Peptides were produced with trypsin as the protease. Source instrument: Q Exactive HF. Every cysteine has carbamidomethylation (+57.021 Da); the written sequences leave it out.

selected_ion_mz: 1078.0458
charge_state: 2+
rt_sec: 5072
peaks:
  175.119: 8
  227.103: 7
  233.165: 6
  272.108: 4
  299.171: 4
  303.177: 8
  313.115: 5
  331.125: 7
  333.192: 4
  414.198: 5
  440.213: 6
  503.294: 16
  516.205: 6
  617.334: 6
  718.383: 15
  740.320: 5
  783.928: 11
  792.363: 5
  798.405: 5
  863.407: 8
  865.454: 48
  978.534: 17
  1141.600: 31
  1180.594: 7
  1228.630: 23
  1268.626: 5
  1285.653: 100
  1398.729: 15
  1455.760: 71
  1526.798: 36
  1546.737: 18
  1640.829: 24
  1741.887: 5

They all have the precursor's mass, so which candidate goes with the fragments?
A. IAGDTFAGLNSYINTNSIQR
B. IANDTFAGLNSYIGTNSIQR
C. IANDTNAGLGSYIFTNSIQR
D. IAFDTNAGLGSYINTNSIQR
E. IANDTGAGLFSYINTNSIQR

C
Count of matched b and y ions: 5 for A, 9 for B, 17 for C, 5 for D and 10 for E.

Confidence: 99%
Assignments: y11 1285.653, y13 1455.760, y7 865.454, y14 1526.798, y9 1141.600, y15 1640.829, y10 1228.630, y8 978.534, y4 503.294, y6 718.383, y12 1398.729, y2 303.177, y1 175.119, internal-NDT 331.125, y5 617.334, y11-NH3 1268.626, internal-NDT-H2O 313.115, b8-NH3 740.320, y16 1741.887, b4 414.198, b3 299.171